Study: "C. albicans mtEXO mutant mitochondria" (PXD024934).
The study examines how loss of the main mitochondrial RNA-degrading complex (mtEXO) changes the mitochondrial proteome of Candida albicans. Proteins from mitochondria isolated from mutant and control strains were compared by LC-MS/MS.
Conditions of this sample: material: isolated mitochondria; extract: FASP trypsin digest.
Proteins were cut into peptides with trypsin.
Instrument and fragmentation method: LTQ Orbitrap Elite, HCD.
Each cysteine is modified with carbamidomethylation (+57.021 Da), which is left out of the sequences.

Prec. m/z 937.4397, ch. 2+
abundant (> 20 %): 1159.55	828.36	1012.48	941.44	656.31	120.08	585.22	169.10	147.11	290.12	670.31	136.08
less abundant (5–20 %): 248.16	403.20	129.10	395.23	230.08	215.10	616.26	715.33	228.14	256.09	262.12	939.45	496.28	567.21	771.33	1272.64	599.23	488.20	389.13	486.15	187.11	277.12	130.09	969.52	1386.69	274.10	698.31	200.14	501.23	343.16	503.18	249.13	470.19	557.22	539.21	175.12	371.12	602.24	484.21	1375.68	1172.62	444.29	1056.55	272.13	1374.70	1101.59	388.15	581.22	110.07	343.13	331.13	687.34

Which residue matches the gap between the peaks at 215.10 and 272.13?
Taking the difference yields 57.03, in agreement with glycine (G), residue mass 57.02.

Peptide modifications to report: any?
No, none to report.

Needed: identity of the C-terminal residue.
Lysine, written K.

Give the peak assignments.
* 147.11 = y1
* 248.16 = y2
* 395.23 = y3
* 496.28 = y4
* 656.31 = y5
* 828.36 = y7
* 941.44 = y8
* 1012.48 = y9
* 1159.55 = y10
* 1272.64 = y11
* 1386.69 = y12
* 215.10 = b2
* 272.13 = b3
* 488.20 = b5
* 602.24 = b6
* 715.33 = b7
* 129.10 = y1-H2O
* 130.09 = y1-NH3
* 470.19 = b5-H2O
* 585.22 = b6-NH3
* 187.11 = a2
* 687.34 = a7
* 200.14 = internal NI-CO
* 228.14 = internal NI
* 230.08 = internal DN
* 249.13 = internal TF
* 256.09 = internal DGT-H2O
* 274.10 = internal DGT
* 331.13 = internal TDN
* 343.16 = internal DNI
* 388.15 = internal GTDN
* 389.13 = internal DGTD
* 120.08 = imm(F)

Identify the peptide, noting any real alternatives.
VDGTDNIFALGDCTFTK
How sure: 99%
Other contenders: none close

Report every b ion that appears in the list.
b2, b3, b5, b6 and b7.